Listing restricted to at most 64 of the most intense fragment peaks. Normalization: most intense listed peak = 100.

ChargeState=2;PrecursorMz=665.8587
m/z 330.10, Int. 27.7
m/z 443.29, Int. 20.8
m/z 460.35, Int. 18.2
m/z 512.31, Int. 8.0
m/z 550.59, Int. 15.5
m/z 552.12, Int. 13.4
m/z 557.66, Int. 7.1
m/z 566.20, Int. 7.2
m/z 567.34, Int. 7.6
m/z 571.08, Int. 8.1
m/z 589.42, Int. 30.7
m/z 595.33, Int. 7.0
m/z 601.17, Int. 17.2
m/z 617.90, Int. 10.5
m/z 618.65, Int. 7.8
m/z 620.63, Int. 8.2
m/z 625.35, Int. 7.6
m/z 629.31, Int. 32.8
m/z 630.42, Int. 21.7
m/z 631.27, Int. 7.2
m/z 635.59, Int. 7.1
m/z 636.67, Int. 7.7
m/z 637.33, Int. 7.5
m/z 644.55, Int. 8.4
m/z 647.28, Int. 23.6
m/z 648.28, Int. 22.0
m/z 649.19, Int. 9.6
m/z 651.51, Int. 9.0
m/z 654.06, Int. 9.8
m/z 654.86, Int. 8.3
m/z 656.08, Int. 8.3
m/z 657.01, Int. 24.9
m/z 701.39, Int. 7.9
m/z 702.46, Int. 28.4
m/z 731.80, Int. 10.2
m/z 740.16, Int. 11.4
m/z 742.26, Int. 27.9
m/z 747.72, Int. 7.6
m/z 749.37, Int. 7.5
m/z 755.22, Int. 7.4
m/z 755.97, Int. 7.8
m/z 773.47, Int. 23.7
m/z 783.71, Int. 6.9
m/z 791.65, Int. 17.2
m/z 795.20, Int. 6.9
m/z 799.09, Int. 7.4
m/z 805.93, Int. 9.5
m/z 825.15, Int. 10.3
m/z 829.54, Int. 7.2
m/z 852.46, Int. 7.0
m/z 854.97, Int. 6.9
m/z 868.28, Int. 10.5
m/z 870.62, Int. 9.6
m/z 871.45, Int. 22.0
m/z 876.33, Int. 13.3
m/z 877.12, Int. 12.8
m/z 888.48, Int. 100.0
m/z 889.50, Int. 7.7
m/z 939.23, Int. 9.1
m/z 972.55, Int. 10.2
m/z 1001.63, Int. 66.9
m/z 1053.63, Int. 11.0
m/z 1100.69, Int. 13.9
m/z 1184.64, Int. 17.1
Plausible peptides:
* DDVIDALETVIK	0.99
PTMs: none; Molecular formula: C58H99N13O22; Theoretical neutral mass: 1329.7028 Da; Error: +0.1 ppm; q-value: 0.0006; Source protein: asparagine synthase (glutamine-hydrolyzing) (SAMN02745229_03893, A0A1M6FDA7); Location: 286-297; Taxon: Butyrivibrio fibrisolvens; Measured neutral mass: 1329.703 Da
Peak labels: 330.10 is b3; 443.29 is b4; 460.35 is y4; 589.42 is y5; 629.31 is b6; 657.01 is prec-H2O^2; 702.46 is y6; 742.26 is b7; 773.47 is y7; 871.45 is b8; 888.48 is y8; 889.50 is y8 isotope; 972.55 is b9; 1001.63 is y9; 1053.63 is b10-H2O; 1100.69 is y10; 1184.64 is b11

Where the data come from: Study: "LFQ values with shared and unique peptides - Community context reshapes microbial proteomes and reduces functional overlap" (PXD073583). Conditions of this sample: medium: YCFA medium. The protein sample was treated with trypsin for digestion. For these spectra the fragmentation method was CID. Low-resolution MS/MS; allow 0.5 m/z on fragment masses.